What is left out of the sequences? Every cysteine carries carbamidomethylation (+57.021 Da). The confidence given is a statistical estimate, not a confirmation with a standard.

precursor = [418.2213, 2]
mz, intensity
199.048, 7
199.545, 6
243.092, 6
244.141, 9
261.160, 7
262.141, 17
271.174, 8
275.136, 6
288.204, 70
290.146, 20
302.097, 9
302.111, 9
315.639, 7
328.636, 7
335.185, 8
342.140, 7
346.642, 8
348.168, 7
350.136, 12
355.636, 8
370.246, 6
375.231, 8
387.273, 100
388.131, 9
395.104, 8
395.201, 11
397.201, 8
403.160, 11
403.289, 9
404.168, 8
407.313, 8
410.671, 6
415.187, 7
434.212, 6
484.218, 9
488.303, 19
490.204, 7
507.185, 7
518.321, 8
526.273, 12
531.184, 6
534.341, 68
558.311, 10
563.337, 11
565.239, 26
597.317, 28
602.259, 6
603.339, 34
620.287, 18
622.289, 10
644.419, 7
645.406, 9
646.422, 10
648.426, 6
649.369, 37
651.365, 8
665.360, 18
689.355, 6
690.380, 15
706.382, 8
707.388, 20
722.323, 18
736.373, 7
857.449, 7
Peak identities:
y2 288.204
y3 387.273
y4 534.341
y5 649.369
y6 706.382
b3 302.097
y2-NH3 271.174
y3-NH3 370.246
y6-NH3 689.355
Best hit: EGDFVLR - 99%
Error: +5.4 ppm
Matched intensity: 35%
Bonds covered: 5 of 6
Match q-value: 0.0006
Taxon: Homo sapiens
Measured neutral mass: 834.428 Da

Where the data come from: Organism: Homo sapiens. Sample details: strain: FreeStyle 293-F; material: cells; treatment: vehicle (DMSO); time: 10 min. The enzyme used for digestion was trypsin.